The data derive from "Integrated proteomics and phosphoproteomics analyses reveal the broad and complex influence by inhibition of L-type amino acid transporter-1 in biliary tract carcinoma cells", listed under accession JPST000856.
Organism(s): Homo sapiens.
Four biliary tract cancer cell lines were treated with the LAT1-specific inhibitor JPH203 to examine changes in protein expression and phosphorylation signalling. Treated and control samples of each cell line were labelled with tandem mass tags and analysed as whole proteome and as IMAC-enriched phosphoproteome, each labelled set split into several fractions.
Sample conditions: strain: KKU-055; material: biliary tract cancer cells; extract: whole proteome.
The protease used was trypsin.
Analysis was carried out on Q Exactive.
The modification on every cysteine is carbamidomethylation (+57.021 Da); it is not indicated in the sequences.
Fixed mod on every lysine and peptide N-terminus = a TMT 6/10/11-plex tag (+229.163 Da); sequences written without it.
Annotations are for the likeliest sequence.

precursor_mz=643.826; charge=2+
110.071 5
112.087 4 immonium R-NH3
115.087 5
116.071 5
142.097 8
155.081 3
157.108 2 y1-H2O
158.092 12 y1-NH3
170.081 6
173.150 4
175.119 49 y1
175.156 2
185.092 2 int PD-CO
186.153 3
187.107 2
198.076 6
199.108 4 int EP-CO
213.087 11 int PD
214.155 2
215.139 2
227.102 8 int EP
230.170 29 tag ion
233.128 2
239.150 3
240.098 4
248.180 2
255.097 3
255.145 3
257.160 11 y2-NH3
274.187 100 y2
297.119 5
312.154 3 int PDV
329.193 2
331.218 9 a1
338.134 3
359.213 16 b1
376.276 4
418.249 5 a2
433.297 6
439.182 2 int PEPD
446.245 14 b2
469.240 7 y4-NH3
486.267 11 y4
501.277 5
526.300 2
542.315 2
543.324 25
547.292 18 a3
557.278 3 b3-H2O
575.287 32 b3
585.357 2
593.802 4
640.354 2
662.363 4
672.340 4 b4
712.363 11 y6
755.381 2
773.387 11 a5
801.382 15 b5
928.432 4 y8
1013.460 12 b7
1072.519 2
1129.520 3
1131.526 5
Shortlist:
1) ESEPEPDVR | confident, 99%
Formula: C51[13C]4H88N13[15N]O21
Theoretical neutral mass: 1285.6353 Da
Explained intensity: 74%
Backbone bonds with an ion: 7 of 8
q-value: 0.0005
From protein: A-kinase anchor protein 10, mitochondrial (AKAP10, O43572)
Location: 600-608